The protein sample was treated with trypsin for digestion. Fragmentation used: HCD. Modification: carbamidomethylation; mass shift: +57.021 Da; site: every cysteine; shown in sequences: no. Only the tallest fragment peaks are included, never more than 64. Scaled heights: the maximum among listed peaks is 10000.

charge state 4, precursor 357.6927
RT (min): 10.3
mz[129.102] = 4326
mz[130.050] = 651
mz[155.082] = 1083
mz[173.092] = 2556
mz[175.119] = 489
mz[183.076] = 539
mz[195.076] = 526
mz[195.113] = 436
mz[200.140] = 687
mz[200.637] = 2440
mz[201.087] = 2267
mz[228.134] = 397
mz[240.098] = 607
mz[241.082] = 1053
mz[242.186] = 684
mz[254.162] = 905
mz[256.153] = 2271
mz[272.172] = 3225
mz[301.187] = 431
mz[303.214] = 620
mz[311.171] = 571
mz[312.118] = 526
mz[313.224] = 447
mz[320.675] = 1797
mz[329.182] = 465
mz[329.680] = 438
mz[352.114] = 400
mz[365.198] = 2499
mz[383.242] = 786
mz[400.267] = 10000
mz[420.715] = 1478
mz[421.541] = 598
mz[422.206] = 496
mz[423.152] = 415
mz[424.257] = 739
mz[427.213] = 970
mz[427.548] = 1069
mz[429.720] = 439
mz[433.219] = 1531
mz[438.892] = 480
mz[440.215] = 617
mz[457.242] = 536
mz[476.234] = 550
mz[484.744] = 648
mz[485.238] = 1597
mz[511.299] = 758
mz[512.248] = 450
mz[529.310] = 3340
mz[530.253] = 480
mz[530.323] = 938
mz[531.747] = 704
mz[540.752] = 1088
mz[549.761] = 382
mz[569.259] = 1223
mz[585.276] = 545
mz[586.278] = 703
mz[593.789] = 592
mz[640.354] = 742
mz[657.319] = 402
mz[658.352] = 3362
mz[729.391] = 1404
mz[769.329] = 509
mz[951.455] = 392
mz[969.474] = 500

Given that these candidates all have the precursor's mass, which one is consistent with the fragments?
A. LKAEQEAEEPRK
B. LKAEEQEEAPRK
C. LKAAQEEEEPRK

Answer: A

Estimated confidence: firm, 99%
Explained peaks: 129.102: y1-H2O, 173.092: int. AE-CO, 183.076: int. AE-H2O, 200.140: int. KA, 200.637: y3(2+), 201.087: int. AE, 242.186: b2, 254.162: int. PR, 256.153: y4-H2O(2+), 303.214: y2, 311.171: int. KAE-H2O, 313.224: b3, 320.675: y5-H2O(2+), 329.182: int. KAE, 329.680: y5(2+), 365.198: y6(2+), 383.242: y3-NH3, 400.267: y3, 420.715: y7-H2O(2+), 424.257: b4-H2O, 429.720: y7(2+), 438.892: y11(3+), 457.242: int. KAEQ, 484.744: y8-H2O(2+), 485.238: y8-NH3(2+), 511.299: y4-H2O, 512.248: int. EEPR, 529.310: y4, 549.761: y9-NH3(2+), 585.276: y10-NH3(2+), 593.789: y10(2+), 658.352: y5, 729.391: y6